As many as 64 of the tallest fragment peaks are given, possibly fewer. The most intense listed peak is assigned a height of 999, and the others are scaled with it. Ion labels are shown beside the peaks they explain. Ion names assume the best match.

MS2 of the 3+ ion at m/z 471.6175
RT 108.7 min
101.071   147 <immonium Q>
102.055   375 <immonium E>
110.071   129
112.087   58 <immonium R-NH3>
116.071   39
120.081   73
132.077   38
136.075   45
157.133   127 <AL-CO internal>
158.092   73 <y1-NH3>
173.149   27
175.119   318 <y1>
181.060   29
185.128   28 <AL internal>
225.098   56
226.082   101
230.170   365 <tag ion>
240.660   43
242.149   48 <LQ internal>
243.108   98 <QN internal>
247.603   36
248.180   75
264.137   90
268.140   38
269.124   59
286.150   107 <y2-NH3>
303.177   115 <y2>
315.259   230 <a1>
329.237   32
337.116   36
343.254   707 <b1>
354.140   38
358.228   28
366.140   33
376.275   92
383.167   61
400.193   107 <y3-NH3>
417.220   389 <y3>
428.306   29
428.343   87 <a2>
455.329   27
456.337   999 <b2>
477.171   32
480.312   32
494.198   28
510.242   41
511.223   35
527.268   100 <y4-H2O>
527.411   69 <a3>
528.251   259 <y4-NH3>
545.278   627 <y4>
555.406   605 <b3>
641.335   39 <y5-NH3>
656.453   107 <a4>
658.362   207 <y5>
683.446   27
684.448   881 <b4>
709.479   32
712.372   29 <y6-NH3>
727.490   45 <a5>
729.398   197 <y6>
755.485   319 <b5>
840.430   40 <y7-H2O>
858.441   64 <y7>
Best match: (+229.16)-IIVEALQNQR (high, 99%)
Modified residues: a TMT 6/10/11-plex tag on the N-terminus | Precursor neutral mass: 1411.831 Da | Order not fixed by the main ion series: none

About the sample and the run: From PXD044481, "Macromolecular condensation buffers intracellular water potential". Source species: Mus musculus. enzyme=trypsin. Spectra from Q Exactive, fragmentation method HCD.